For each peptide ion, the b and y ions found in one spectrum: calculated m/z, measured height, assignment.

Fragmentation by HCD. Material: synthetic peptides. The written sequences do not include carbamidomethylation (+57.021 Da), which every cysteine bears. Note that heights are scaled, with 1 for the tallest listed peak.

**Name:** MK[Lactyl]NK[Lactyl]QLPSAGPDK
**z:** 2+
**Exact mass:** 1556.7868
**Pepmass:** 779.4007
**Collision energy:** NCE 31
M/Z	int	annotation
147.113	0.198	y1
262.140	0.041	y2
332.164	0.298	b2
359.193	0.087	y3
416.214	0.228	y4
444.236	0.080	b6^2+
446.207	0.171	b3
487.251	0.053	y5
556.801	0.014	y10^2+
574.283	0.064	y6
600.308	0.047	b10^2+
613.822	0.004	y11^2+
646.323	0.120	b4
671.336	1.000	y7
713.880	0.025	y12^2+
774.381	0.037	b5
784.420	0.377	y8
887.466	0.034	b6
912.479	0.122	y9
1112.595	0.117	y10
1226.638	0.211	y11
1426.754	0.003	y12

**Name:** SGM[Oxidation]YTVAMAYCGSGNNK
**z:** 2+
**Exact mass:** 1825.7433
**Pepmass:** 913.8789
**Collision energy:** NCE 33
M/Z	int	annotation
147.113	0.071	y1
261.156	0.154	y2
292.096	1.000	b3
375.199	0.181	y3
432.220	0.380	y4
455.159	0.169	b4
519.252	0.361	y5
556.207	0.128	b5
576.274	0.788	y6
655.276	0.100	b6
726.313	0.075	b7
928.390	0.052	b9

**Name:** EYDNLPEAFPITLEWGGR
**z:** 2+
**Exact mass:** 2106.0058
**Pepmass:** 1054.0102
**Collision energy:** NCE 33
M/Z	int	annotation
175.119	0.103	y1
289.162	0.040	y3
293.113	0.036	b2
408.140	0.031	b3
475.241	0.126	y4
522.183	0.055	b4
604.284	0.064	y5
635.267	0.095	b5
717.368	0.069	y6
818.416	0.078	y7
931.500	0.021	y8
1028.552	0.487	y9
1175.621	0.187	y10
1246.658	0.135	y11
1375.700	0.060	y12
1472.753	1.000	y13
1585.837	0.022	y14

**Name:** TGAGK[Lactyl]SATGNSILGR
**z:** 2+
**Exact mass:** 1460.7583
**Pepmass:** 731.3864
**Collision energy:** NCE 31
M/Z	int	annotation
159.076	0.210	b2
175.119	0.110	y1
230.114	0.126	b3
232.140	0.240	y2
287.135	0.091	b4
345.224	0.196	y3
409.230	0.005	y8^2+
458.309	0.064	y4
487.251	0.147	b5
488.265	0.023	y10^2+
545.341	0.081	y5
559.278	0.005	b12^2+
574.283	0.037	b6
588.323	0.035	y11^2+
616.833	0.021	y12^2+
645.320	0.017	b7
659.383	0.061	y6
680.863	0.003	y14^2+
716.405	0.302	y7
746.368	0.016	b8
803.389	0.011	b9
817.453	0.406	y8
888.490	0.404	y9
917.432	0.004	b10
975.522	1.000	y10
1004.464	0.008	b11
1117.548	0.008	b12
1175.638	0.104	y11
1230.632	0.002	b13
1232.659	0.100	y12
1303.696	0.019	y13
1360.718	0.015	y14

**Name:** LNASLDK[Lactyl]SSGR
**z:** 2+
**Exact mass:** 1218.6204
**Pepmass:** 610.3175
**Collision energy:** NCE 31
M/Z	int	annotation
175.119	0.616	y1
228.134	0.911	b2
232.140	0.145	y2
299.171	0.271	b3
319.172	0.197	y3
386.203	0.033	b4
406.204	0.200	y4
417.719	0.085	y7^2+
461.235	0.025	y8^2+
496.754	0.031	y9^2+
606.321	0.215	y5
614.314	0.040	b6
721.348	0.484	y6
834.432	0.191	y7
901.463	0.008	b8
921.464	0.458	y8
992.501	1.000	y9
1106.544	0.168	y10

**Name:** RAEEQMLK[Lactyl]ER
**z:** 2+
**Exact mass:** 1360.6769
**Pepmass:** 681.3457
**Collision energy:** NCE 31
M/Z	int	annotation
175.119	1.000	y1
228.146	0.090	b2
304.162	0.064	y2
307.648	0.043	b5^2+
357.188	0.104	b3
373.169	0.114	b6^2+
429.711	0.005	b7^2+
486.231	0.191	b4
504.278	0.043	y3
529.769	0.022	b8^2+
614.289	0.093	b5
617.362	0.042	y4
745.330	0.110	b6
748.402	0.015	y5
858.414	0.130	b7
876.461	0.217	y6
1005.503	0.032	y7
1058.530	0.029	b8
1134.546	0.036	y8
1187.573	0.014	b9
1205.583	0.029	y9

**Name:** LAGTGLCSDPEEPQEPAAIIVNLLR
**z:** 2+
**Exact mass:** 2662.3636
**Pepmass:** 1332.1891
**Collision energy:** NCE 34
M/Z	int	annotation
175.119	0.302	y1
242.150	0.053	b3
288.203	0.069	y2
343.198	0.073	b4
400.219	0.093	b5
515.330	0.116	y4
614.398	0.119	y5
727.482	0.152	y6
840.567	0.060	y7
875.393	0.175	b9
1079.693	0.583	y10
1208.736	0.104	y11
1230.531	0.074	b12
1433.848	1.000	y13
1562.890	0.098	y14
1691.933	0.153	y15
1788.985	0.504	y16